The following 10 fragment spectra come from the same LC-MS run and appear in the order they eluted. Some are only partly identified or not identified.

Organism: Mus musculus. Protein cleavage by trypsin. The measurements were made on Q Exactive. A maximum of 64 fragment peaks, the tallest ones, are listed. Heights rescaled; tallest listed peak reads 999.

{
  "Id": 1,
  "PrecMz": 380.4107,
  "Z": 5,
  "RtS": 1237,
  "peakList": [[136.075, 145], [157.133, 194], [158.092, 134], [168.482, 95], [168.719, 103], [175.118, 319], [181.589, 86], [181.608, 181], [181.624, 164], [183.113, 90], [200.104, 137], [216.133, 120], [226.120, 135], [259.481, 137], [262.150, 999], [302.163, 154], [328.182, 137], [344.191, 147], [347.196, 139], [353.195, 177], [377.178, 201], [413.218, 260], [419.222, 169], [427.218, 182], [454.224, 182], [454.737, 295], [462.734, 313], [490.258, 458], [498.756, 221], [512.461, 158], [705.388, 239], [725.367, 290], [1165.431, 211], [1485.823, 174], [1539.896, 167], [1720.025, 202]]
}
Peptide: SGVRSTHQAAVVSKIDSR
Chance of being right: 0.90
Marked peaks:
* 175.118 = y1
* 262.150 = y2
* 377.178 = y3
* 490.258 = y4
* 705.388 = y6
* 353.195 = y6++
* 725.367 = b7
* 427.218 = b8++
* 462.734 = b9++
* 158.092 = y1-NH3
* 344.191 = y6-H2O++
* 226.120 = b3-H2O
* 454.224 = b9-NH3++
* 216.133 = a3
* 200.104 = QA internal

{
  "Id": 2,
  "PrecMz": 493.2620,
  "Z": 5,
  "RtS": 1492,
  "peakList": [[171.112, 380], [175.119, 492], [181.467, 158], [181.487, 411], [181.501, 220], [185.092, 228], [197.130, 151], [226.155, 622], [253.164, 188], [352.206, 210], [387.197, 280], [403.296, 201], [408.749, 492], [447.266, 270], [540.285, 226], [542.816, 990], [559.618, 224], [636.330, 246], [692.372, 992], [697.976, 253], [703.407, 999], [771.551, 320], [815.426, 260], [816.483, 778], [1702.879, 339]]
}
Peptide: SPDGNKSPAPKPSDLRPGDVSGKR
Chance of being right: 0.90
Marked peaks:
* 175.119 = y1
* 447.266 = y4
* 542.816 = y10++
* 692.372 = y13++
* 185.092 = b2
* 387.197 = GNKS internal

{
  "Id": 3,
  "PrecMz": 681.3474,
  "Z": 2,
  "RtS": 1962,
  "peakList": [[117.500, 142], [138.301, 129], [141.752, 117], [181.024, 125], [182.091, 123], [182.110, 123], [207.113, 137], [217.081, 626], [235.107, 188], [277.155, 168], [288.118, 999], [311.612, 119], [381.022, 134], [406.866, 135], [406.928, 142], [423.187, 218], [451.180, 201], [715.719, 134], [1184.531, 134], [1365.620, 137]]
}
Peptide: ESAYLYARFNK
Chance of being right: 0.65
Marked peaks:
* 217.081 = b2
* 288.118 = b3
* 451.180 = b4
* 423.187 = a4
* 207.113 = AY-CO internal
* 235.107 = AY internal
* 277.155 = YL internal

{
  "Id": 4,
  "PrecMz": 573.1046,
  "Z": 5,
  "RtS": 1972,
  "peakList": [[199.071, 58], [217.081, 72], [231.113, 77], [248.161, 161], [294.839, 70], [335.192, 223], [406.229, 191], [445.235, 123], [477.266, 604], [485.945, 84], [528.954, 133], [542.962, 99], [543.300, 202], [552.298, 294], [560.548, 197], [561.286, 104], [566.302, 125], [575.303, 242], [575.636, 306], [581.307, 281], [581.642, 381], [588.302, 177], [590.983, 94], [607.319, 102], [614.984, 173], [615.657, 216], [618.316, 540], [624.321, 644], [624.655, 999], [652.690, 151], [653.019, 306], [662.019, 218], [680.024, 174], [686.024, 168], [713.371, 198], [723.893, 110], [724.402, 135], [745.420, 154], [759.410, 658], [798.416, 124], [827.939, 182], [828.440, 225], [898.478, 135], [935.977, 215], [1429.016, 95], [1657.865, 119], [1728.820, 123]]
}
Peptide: LQRLEEEHRAALAHSEIATTQAASTK
Chance of being right: 0.90
Marked peaks:
* 248.161 = y2
* 335.192 = y3
* 406.229 = y4
* 477.266 = y5
* 445.235 = b11+++
* 723.893 = b12++
* 759.410 = b13++
* 827.939 = b14++
* 552.298 = b14+++
* 581.307 = b15+++
* 935.977 = b16++
* 624.321 = b16+++
* 662.019 = b17+++
* 588.302 = y6-NH3
* 199.071 = SE-H2O internal
* 217.081 = SE internal
* 581.642 = b15+++ isotope
* 624.655 = b16+++ isotope
* 828.440 = b14++ isotope

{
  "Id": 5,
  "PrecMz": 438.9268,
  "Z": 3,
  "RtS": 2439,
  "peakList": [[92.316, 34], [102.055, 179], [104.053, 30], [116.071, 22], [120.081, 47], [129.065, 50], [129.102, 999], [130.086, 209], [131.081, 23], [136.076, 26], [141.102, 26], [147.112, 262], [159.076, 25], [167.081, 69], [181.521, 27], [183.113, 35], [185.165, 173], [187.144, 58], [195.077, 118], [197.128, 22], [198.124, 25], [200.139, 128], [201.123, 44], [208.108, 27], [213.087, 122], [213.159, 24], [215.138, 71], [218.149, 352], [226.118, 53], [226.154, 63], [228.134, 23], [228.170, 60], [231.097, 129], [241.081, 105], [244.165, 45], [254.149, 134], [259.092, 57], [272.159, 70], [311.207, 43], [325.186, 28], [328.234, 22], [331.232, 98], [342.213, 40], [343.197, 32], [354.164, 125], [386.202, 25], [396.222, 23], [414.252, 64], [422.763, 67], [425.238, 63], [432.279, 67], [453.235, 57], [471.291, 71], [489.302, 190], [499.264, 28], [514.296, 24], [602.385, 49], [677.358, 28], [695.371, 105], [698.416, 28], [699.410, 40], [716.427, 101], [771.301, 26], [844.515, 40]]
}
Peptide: EELVKNLGTIAK
Chance of being right: 0.99
Marked peaks:
* 147.112 = y1
* 218.149 = y2
* 331.232 = y3
* 432.279 = y4
* 489.302 = y5
* 602.385 = y6
* 716.427 = y7
* 844.515 = y8
* 422.763 = y8++
* 259.092 = b2
* 129.102 = y1-H2O
* 130.086 = y1-NH3
* 200.139 = y2-H2O
* 201.123 = y2-NH3
* 471.291 = y5-H2O
* 698.416 = y7-H2O
* 699.410 = y7-NH3
* 414.252 = y8-NH3++
* 241.081 = b2-H2O
* 354.164 = b3-H2O
* 453.235 = b4-H2O
* 695.371 = b6-H2O
* 102.055 = a1
* 231.097 = a2
* 131.081 = GT-CO internal
* 159.076 = GT internal
* 185.165 = LV-CO internal
* 187.144 = TI-CO internal
* 197.128 = TI-H2O internal
* 213.159 = LV internal
* 215.138 = TI internal
* 228.134 = NL internal
* 228.170 = VK internal
* 254.149 = LGT-H2O internal
* 272.159 = LGT internal
* 342.213 = VKN internal
* 343.197 = GTIA internal
* 386.202 = NLGT internal

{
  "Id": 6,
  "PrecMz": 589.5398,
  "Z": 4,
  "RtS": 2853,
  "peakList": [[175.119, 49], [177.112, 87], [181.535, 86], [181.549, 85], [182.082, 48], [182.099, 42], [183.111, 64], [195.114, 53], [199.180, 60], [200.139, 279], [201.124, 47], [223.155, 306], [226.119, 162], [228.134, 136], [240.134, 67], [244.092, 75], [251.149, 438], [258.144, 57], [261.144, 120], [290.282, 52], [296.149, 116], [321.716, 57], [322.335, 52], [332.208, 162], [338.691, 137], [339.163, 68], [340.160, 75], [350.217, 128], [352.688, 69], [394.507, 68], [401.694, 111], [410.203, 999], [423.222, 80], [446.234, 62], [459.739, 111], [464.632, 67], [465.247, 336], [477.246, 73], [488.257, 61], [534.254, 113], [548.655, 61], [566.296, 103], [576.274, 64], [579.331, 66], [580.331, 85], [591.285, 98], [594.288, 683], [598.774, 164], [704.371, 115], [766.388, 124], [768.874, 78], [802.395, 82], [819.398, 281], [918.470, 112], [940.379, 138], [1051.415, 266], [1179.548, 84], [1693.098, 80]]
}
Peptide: HLVDEPQNLIKQNC[+57.0215]DQFEK
Chance of being right: 0.90
Marked peaks:
* 423.222 = y3
* 940.379 = y7
* 598.774 = y9++
* 768.874 = y12++
* 251.149 = b2
* 350.217 = b3
* 465.247 = b4
* 594.288 = b5
* 819.398 = b7
* 410.203 = b7++
* 258.144 = y2-H2O
* 534.254 = y4-NH3
* 1051.415 = y8-NH3
* 332.208 = b3-H2O
* 576.274 = b5-H2O
* 401.694 = b7-NH3++
* 223.155 = a2
* 566.296 = a5
* 200.139 = NL-CO internal
* 226.119 = PQ internal
* 228.134 = NL internal
* 244.092 = DQ internal
* 340.160 = PQN internal

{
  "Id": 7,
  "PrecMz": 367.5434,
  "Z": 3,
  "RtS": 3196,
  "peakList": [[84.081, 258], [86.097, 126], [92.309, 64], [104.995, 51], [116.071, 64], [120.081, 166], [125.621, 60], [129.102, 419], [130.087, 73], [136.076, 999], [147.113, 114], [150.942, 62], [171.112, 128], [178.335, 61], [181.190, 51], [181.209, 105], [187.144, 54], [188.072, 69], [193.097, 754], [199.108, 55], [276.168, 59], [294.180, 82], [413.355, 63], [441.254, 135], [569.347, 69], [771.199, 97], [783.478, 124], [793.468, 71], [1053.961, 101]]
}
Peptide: GYPTIKFFK
Chance of being right: 0.99
Marked peaks:
* 147.113 = y1
* 294.180 = y2
* 441.254 = y3
* 569.347 = y4
* 783.478 = y6
* 129.102 = y1-H2O
* 130.087 = y1-NH3
* 193.097 = a2
* 171.112 = PT-CO internal
* 199.108 = PT internal
* 84.081 = K-NH3 immonium
* 86.097 = L/I immonium
* 120.081 = F immonium
* 136.076 = Y immonium

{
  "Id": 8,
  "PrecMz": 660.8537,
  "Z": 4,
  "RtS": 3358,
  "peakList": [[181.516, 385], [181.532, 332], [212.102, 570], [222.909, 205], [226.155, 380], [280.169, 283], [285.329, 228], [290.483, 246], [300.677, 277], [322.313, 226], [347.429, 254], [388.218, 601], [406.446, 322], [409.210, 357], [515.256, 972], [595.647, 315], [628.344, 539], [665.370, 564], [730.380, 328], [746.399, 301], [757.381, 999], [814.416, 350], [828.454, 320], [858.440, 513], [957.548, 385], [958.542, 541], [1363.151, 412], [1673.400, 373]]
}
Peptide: GSRVDIETPNLEGTLTGPKISSPSGK
Chance of being right: 0.90
Marked peaks:
* 388.218 = y4
* 957.548 = y10
* 665.370 = y14++
* 515.256 = b5
* 628.344 = b6
* 757.381 = b7
* 858.440 = b8

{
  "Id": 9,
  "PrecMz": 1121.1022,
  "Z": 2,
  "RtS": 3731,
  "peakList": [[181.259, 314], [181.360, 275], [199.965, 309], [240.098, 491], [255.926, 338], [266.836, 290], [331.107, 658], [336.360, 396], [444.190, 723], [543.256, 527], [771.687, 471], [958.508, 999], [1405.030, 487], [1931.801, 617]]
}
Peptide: [+42.0106]-AC[+57.0215]GLVASNLNLKPGEC[+57.0215]LKVR
Chance of being right: 0.60
Marked peaks:
* 958.508 = y8
* 331.107 = b3
* 444.190 = b4
* 543.256 = b5

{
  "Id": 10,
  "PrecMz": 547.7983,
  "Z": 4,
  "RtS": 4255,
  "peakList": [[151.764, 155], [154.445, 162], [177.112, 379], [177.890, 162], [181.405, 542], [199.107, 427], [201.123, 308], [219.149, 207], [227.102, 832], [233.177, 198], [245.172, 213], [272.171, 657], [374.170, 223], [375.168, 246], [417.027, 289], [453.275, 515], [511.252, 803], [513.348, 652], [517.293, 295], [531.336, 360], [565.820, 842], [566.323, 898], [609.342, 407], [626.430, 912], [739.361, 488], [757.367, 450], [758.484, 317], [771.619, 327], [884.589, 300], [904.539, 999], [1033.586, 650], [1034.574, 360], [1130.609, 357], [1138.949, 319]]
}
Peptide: EGVKDIDITSPEFMIKIPR
Chance of being right: 0.90
Marked peaks:
* 272.171 = y2
* 513.348 = y4
* 626.430 = y5
* 904.539 = y7
* 1033.586 = y8
* 517.293 = y8++
* 565.820 = y9++
* 609.342 = y10++
* 757.367 = b7
* 199.107 = b4-NH3++
* 511.252 = b5-H2O
* 739.361 = b7-H2O
* 227.102 = PE internal
* 374.170 = PEF internal
* 566.323 = y9++ isotope